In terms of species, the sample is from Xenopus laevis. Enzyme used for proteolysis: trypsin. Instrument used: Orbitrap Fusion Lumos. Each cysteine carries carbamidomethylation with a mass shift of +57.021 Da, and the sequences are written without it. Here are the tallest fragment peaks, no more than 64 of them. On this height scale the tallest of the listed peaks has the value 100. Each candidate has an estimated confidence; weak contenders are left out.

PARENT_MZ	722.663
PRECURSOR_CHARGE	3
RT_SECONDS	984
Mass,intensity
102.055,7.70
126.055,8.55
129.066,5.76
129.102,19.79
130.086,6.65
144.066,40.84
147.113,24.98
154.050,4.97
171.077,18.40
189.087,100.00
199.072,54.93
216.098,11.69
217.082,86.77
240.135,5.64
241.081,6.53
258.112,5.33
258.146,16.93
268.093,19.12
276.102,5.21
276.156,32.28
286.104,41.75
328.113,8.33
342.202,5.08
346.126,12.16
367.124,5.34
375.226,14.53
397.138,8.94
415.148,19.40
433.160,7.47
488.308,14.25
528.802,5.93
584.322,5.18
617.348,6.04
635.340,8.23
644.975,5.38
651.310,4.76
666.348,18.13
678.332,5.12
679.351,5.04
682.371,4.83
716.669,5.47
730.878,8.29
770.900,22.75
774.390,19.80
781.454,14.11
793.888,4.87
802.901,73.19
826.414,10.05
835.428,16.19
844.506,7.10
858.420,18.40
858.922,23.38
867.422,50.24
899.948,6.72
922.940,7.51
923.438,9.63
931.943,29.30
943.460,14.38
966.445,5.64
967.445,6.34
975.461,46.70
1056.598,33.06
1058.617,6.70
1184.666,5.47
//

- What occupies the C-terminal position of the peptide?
  Lysine, written K.

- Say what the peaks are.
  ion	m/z
y1	147.11
y2	276.16
y3	375.23
y4	488.31
y5	617.35
y7	844.51
y9	1056.60
y9++	528.80
y10	1184.67
y11++	666.35
y12++	730.88
y13++	774.39
y14++	802.90
y15++	867.42
y16++	931.94
y17++	975.46
b2	217.08
b4	433.16
y1-H2O	129.10
y1-NH3	130.09
y2-H2O	258.15
y10-NH3++	584.32
y14-CH4SO++	770.90
y14-H2O++	793.89
y15-H2O++	858.42
y16-CH4SO++	899.95
y16-H2O++	922.94
y16-NH3++	923.44
y17-CH4SO++	943.46
y17-H2O++	966.45
b2-H2O	199.07
b3-H2O	286.10
b4-H2O	415.15
a2	189.09
precursor-H2O+++	716.67
internal-M[+15.9949]Q	276.10
internal-SEE-H2O	328.11
internal-VEL	342.20
internal-SEE	346.13
imm E	102.06
y15-H2O++ M+1	858.92

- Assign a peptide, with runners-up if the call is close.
  DTSEEGSEM[+15.9949]QPDKVELVEK
Reliability: high, 99%
Not ruled out: -

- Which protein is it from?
  Regulator of chromosome condensation isoform X1 (rcc1.S, A0A8J0UI60), residues 120 to 138 (shared; other genes: 1).